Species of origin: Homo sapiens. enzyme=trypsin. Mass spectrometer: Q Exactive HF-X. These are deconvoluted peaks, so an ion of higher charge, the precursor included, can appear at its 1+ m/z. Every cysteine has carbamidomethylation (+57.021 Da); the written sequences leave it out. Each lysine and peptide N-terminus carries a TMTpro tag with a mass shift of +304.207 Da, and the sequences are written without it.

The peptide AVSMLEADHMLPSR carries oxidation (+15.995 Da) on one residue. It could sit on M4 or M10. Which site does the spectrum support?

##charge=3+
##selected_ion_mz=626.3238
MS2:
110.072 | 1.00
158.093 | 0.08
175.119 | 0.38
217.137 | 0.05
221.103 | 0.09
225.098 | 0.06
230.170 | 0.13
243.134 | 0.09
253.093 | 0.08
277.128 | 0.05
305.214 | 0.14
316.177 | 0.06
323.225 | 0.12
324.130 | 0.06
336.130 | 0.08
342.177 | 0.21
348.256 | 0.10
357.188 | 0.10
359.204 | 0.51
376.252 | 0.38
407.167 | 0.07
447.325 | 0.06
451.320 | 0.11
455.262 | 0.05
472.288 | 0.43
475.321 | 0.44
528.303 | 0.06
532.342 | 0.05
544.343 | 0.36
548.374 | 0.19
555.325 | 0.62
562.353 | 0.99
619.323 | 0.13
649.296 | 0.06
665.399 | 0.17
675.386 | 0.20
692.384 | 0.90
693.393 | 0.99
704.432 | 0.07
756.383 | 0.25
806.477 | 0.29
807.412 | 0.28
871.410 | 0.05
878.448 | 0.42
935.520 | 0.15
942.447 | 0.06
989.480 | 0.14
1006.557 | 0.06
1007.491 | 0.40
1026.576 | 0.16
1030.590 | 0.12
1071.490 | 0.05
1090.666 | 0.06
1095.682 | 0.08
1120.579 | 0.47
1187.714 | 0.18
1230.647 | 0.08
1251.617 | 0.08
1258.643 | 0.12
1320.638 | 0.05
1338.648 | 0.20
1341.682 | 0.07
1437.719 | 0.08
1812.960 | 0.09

M10 is the site: AVSMLEADHM[Oxidation]LPSR. Agreement with b4 at 693.393, y6 at 756.383 and b5 at 806.477 is found for M10 but not for M4.

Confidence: almost certain, 99%
Assignments:
mz,ion
110.072,imm(H)
158.093,y1-NH3
175.119,y1
225.098,internal-DH-CO
243.134,internal-LE
253.093,internal-DH
305.214,whole tag
324.130,internal-ADH
342.177,y3-NH3
348.256,a1
359.204,y3
376.252,b1
447.325,a2
455.262,y4-NH3
472.288,y4
475.321,b2
544.343,b3-H2O
555.325,y5-CH4SO
562.353,b3
619.323,y5
665.399,a4
675.386,b4-H2O
692.384,y6-CH4SO
693.393,b4
756.383,y6
806.477,b5
807.412,y7-CH4SO
871.410,y7
878.448,y8-CH4SO
935.520,b6
942.447,y8
1006.557,b7
1007.491,y9-CH4SO
1071.490,y9
1120.579,y10-CH4SO
1230.647,a9
1251.617,y11-CH4SO
1258.643,b9
1338.648,y12-CH4SO
1341.682,b10-CH4SO
1437.719,y13-CH4SO